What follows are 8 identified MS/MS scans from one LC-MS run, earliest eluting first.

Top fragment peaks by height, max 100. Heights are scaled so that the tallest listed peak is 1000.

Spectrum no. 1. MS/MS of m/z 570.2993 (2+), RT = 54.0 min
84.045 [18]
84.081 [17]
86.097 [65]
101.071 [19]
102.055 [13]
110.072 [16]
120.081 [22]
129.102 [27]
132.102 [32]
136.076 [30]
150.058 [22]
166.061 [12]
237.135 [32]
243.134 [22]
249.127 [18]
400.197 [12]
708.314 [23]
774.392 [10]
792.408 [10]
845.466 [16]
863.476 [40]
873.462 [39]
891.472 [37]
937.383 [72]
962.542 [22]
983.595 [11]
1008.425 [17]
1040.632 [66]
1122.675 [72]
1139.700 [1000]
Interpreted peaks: 150.058 (y1 +M); 249.127 (y2 +V); 237.135 (b2 +VH); 400.197 (b3 +Y); 792.408 (b6 +KYT); 891.472 (b7 +V); 774.392 (b6-18); 873.462 (b7-18); 863.476 (a7); 84.081 (imm. K-17); 110.072 (imm. H); 136.076 (imm. Y)
Putative peptide: VHYKYTVVM - fairly high
Neutral mass: 1138.584 Da

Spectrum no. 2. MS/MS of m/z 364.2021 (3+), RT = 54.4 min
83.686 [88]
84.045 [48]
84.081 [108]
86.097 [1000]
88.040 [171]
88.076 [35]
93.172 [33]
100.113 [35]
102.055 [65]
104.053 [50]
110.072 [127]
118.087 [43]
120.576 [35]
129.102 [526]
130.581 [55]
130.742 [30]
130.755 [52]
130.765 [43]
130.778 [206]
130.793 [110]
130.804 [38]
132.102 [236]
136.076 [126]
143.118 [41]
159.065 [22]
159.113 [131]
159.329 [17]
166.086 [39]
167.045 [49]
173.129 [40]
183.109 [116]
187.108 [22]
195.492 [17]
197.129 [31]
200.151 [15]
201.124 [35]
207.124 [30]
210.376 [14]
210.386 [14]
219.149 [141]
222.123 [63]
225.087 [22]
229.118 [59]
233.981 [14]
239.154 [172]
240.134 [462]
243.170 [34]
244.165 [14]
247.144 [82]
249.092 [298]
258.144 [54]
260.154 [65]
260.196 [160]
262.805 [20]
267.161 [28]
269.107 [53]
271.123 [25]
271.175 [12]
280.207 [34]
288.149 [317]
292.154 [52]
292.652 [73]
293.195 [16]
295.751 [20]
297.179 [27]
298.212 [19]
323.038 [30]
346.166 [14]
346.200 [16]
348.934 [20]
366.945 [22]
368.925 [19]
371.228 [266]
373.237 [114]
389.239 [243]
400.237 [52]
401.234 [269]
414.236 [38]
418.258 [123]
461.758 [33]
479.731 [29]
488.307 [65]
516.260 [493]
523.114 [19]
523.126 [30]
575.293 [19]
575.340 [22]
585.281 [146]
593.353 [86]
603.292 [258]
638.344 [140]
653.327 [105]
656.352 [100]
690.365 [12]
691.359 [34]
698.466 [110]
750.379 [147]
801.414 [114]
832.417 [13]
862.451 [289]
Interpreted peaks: 132.102 (y1 +L); 260.196 (y2 +K); 389.239 (y3 +E); 488.307 (y4 +V); 575.340 (y5 +S); 690.365 (y6 +D); 288.149 (b2 +RM); 401.234 (b3 +L); 516.260 (b4 +D); 603.292 (b5 +S); 243.170 (y2-17); 371.228 (y3-18); 271.123 (b2-17); 585.281 (b5-18); 260.154 (a2); 373.237 (a3); 575.293 (a5); 84.045 (imm. E-18); 84.081 (imm. K-17); 86.097 (imm. L/I); 88.040 (imm. D); 102.055 (imm. E); 104.053 (imm. M)
Putative peptide: RMLDSVEKL - high
Neutral mass: 1089.584 Da

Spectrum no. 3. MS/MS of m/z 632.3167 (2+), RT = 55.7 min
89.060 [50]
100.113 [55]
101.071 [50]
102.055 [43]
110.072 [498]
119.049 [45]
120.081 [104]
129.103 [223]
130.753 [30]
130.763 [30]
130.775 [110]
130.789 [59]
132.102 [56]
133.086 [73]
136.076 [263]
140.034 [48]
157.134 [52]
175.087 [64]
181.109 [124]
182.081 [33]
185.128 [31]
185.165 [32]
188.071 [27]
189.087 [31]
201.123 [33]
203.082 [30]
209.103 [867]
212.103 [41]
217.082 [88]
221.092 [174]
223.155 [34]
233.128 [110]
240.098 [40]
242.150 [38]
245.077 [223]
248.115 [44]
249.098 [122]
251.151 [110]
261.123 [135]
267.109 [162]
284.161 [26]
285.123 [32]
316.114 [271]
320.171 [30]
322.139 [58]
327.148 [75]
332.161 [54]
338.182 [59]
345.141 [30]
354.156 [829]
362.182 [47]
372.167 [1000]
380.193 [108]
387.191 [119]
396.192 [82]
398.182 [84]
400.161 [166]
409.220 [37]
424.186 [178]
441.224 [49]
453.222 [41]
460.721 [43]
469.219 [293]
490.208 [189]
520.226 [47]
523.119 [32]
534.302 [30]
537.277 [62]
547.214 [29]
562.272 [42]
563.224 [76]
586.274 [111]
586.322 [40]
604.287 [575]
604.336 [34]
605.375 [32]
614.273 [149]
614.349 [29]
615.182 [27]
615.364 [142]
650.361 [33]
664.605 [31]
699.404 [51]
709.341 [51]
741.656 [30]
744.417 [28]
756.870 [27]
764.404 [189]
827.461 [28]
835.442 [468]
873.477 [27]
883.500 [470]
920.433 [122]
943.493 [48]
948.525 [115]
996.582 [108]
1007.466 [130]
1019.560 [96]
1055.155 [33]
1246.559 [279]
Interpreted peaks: 182.081 (y1 +Y); 409.220 (y3 +RA); 537.277 (y4 +Q); 650.361 (y5 +L); 764.404 (y6 +N); 835.442 (y7 +A); 948.525 (y8 +I); 1019.560 (y9 +A); 245.077 (b2 +DE); 316.114 (b3 +A); 614.273 (b6 +IAN); 217.082 (a2); 101.071 (imm. Q); 102.055 (imm. E); 136.076 (imm. Y)
Putative peptide: DEAIANLQRAY - fairly high
Neutral mass: 1262.619 Da

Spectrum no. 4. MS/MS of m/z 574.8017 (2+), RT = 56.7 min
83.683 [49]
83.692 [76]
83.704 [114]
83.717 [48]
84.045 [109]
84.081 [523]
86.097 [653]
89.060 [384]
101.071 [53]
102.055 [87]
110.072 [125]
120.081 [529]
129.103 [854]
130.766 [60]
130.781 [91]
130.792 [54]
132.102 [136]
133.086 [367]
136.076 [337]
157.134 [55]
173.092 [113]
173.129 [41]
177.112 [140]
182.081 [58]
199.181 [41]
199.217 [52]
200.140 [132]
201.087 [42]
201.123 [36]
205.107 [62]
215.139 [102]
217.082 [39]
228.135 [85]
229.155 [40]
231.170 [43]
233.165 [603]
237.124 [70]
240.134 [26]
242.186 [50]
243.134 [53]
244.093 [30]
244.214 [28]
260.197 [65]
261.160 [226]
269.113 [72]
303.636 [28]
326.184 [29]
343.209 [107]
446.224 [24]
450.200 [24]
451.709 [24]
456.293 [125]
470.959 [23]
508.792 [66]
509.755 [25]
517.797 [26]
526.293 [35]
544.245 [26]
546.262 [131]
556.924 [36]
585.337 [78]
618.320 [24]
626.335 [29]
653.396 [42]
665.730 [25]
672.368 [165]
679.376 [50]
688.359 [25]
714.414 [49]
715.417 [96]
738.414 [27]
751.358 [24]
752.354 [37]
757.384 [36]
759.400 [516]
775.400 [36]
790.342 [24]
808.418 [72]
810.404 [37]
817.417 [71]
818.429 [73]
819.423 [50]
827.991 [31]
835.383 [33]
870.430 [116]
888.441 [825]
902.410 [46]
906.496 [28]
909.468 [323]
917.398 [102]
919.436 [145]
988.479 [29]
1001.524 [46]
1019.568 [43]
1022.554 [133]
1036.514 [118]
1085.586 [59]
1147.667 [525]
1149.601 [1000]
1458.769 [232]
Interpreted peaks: 343.209 (y3 +PRA); 456.293 (y4 +L); 585.337 (y5 +E); 672.368 (y6 +S); 759.400 (y7 +S); 888.441 (y8 +E); 1001.524 (y9 +L); 261.160 (b2 +FL); 326.184 (y3-17); 870.430 (y8-18); 233.165 (a2); 84.045 (imm. E-18); 86.097 (imm. L/I); 102.055 (imm. E); 120.081 (imm. F)
Putative peptide: FLESSELPRA - high
Neutral mass: 1147.589 Da

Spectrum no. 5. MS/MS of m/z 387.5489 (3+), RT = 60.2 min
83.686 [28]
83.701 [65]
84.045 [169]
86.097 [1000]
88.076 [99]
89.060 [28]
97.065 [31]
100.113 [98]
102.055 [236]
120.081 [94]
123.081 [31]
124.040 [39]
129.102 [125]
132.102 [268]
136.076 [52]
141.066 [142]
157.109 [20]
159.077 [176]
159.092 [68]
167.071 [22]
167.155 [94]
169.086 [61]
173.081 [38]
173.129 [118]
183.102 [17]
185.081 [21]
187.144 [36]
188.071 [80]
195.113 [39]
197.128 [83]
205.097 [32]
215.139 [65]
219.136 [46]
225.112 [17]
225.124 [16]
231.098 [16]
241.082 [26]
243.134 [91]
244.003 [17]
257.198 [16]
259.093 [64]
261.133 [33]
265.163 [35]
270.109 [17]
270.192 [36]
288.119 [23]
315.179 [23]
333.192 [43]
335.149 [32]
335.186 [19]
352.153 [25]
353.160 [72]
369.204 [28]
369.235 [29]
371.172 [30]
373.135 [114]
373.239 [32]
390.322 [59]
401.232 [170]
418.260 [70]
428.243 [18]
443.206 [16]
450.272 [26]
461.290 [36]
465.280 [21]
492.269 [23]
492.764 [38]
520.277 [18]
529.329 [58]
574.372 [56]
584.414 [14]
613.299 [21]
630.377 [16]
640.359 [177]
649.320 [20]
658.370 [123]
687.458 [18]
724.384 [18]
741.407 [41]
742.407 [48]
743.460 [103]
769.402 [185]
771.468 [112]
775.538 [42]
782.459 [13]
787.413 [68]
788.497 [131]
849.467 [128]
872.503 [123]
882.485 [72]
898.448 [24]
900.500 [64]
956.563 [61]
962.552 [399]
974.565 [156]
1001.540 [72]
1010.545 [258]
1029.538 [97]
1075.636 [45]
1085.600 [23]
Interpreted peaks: 132.102 (y1 +I); 270.192 (b2 +RL); 401.232 (b3 +M); 529.329 (b4 +K); 658.370 (b5 +E); 900.500 (b7 +LE); 1029.538 (b8 +E); 243.134 (y2-18); 640.359 (b5-18); 882.485 (b7-18); 373.239 (a3); 630.377 (a5); 872.503 (a7); 1001.540 (a8); 84.045 (imm. E-18); 86.097 (imm. L/I); 102.055 (imm. E)
Putative peptide: RLMKELEEI - high
Neutral mass: 1159.625 Da

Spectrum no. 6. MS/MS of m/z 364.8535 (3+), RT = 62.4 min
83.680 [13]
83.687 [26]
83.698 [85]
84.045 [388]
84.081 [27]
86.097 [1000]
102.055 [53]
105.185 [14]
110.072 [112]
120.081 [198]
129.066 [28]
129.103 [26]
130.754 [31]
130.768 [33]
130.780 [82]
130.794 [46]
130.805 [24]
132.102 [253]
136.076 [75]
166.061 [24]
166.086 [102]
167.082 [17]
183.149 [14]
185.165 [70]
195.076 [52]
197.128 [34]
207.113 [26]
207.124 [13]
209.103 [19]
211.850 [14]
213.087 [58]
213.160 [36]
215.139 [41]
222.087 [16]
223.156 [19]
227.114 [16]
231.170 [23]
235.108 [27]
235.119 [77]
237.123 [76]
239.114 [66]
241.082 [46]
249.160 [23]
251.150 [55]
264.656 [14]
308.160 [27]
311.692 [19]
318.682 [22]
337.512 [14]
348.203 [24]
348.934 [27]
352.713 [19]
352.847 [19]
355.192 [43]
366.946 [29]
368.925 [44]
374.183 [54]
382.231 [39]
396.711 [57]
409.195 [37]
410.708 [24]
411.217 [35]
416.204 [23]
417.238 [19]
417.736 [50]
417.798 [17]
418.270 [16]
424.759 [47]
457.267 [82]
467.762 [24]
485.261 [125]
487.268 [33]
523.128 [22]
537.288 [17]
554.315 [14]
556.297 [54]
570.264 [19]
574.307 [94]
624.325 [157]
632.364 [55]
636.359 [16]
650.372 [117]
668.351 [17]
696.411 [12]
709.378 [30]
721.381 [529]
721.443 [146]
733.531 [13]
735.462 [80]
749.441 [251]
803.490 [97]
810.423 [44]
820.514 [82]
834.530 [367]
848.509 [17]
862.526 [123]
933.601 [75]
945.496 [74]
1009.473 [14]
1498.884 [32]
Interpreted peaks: 166.086 (y1 +F); 237.123 (y2 +A); 374.183 (y3 +H); 487.268 (y4 +I); 624.325 (y5 +H); 721.381 (y6 +P); 417.736 (y7(2+) +L); 945.496 (y8-18); 241.082 (b2-18); 102.055 (a1); 348.203 (int(LPH)); 485.261 (int(PHIH)); 556.297 (int(PHIHA)); 84.045 (imm. E-18); 86.097 (imm. L/I); 110.072 (imm. H); 120.081 (imm. F)
Putative peptide: EELPHIHAF - high
Neutral mass: 1091.539 Da
Apparently also in the isolation window: RHDKIVIVL (3+), giving 132.102 (y1); 231.170 (y2); 409.195 (b3); 537.288 (b4); 650.372 (b5); 749.441 (b6); 862.526 (b7)

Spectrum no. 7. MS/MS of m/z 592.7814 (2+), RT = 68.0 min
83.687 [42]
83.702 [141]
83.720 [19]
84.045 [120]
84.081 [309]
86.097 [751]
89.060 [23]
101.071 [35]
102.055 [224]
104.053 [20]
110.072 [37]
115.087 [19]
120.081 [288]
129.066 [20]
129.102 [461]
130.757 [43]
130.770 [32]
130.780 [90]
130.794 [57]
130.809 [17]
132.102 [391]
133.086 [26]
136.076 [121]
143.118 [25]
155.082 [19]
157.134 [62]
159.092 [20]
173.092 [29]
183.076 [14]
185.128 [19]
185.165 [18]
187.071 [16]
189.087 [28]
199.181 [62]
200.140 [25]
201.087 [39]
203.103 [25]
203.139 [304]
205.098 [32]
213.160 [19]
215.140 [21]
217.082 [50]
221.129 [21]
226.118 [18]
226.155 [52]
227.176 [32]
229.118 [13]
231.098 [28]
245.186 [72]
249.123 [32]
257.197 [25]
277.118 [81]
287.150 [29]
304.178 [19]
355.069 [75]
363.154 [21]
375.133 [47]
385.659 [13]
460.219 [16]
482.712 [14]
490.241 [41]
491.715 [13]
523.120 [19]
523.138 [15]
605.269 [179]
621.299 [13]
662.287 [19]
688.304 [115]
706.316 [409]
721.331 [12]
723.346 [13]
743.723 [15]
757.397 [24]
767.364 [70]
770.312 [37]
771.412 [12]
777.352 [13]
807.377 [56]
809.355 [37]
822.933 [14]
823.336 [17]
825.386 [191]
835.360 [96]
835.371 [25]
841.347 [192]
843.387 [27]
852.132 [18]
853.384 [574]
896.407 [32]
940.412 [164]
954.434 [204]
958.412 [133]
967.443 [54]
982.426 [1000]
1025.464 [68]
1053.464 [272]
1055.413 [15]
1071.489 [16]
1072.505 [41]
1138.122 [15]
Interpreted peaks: 132.102 (y1 +L); 203.139 (y2 +A); 304.178 (b2 +FR); 490.241 (b4 +AD); 605.269 (b5 +D); 706.316 (b6 +T); 853.384 (b7 +F); 982.426 (b8 +E); 491.715 (b8(2+)); 1053.464 (b9 +A); 185.128 (y2-18); 287.150 (b2-17); 688.304 (b6-18); 835.371 (b7-18); 482.712 (b8-18(2+)); 825.386 (a7); 954.434 (a8); 1025.464 (a9); 173.092 (int(EA-28)); 183.076 (int(EA-18)); 187.071 (int(AD)); 189.087 (int(DT-28)); 201.087 (int(EA)); 217.082 (int(DT)); 221.129 (int(TF-28)); 249.123 (int(TF)); 277.118 (int(FE)); 84.045 (imm. E-18); 86.097 (imm. L/I); 102.055 (imm. E); 120.081 (imm. F)
Putative peptide: FRADDTFEAL - high
Neutral mass: 1183.548 Da

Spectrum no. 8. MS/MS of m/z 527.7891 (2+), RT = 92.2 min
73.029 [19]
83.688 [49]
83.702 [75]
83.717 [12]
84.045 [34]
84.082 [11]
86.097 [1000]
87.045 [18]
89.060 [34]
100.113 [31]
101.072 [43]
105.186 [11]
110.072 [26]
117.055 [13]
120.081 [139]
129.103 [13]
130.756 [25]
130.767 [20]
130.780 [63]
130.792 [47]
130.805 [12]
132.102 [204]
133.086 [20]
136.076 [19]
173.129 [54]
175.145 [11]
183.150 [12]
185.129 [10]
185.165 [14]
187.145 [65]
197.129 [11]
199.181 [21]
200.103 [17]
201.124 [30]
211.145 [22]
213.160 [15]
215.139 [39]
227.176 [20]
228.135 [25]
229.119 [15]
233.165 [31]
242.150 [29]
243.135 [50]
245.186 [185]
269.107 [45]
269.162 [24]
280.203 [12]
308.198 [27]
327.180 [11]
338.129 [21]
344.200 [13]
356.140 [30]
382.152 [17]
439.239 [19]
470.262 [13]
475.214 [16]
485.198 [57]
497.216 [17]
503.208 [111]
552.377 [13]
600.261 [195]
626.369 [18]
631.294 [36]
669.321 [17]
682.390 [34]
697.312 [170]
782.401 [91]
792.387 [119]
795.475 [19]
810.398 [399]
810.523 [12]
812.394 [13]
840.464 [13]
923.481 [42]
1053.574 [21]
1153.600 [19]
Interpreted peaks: 132.102 (y1 +L); 245.186 (y2 +L); 552.377 (y5 +PPL); 269.107 (b2 +MH); 356.140 (b3 +S); 503.208 (b4 +F); 600.261 (b5 +P); 697.312 (b6 +P); 810.398 (b7 +L); 923.481 (b8 +L); 227.176 (y2-18); 338.129 (b3-18); 485.198 (b4-18); 792.387 (b7-18); 475.214 (a4); 669.321 (a6); 782.401 (a7); 183.150 (int(PL-28)); 211.145 (int(PL)); 308.198 (int(PPL)); 86.097 (imm. L/I); 110.072 (imm. H); 120.081 (imm. F)
Putative peptide: MHSFPPLLL - high
Neutral mass: 1053.564 Da

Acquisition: The specimen is from Homo sapiens. Sample details: material: lung tumor tissue; clinical group: non-small cell lung carcinoma; extract: MHC class I immunoprecipitation (W6/32), eluted peptides. Was there a digestion step? No, the peptides were measured without protease treatment. Spectrometer: orbitrap.